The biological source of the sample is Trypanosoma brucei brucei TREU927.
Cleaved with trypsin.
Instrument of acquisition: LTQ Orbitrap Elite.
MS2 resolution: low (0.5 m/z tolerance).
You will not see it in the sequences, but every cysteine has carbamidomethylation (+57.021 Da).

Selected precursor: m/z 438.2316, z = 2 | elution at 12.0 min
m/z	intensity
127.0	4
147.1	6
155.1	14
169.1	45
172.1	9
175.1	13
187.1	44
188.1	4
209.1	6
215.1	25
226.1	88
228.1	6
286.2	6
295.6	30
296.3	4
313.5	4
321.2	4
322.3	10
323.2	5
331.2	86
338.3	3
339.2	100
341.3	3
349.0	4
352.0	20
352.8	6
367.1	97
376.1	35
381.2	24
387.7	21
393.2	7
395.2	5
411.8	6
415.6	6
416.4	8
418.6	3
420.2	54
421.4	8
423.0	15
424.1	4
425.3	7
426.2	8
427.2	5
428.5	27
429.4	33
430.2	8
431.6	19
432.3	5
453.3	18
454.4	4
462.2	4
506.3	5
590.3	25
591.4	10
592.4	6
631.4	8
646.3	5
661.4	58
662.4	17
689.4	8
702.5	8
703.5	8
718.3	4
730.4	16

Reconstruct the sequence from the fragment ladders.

The 2+ precursor ion, m/z 438.2316, has neutral mass 874.449 Da.

From the C-terminus, the y series, with water plus one proton (19.018) as its origin:
y1 175.1: +156.1 = R
y2 322.3: +147.2 = F
y3 453.3: +131.0 = M
y4 590.3: +137.0 = H
y5 661.4: +71.1 = A
Remainder from the last y ion to MH+: 214.1 = a gap that fits D + V, or L/I + T (order open)

Start at 1.007 (a proton) and follow the b series from the N-terminus:
b2 215.1: +214.1 = a gap that fits D + V, or L/I + T (order open)
b3 286.2: +71.1 = A

Putting the steps together: {214.1}AHMFR. This is not a full sequence.

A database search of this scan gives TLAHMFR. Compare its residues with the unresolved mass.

- TL: calculated 214.132, observed 214.1
Calculated mass 874.448 Da; observed 874.449 Da.

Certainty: confident, 99%
Annotation: y1 175.1, y2 322.3, y3 453.3, y4 590.3, y4^2 295.6, y5 661.4, y5^2 331.2, y6^2 387.7, b2 215.1, b3 286.2, a2 187.1, p-H2O^2 429.4, y3+i 454.4, y4+i 591.4, y5+i 662.4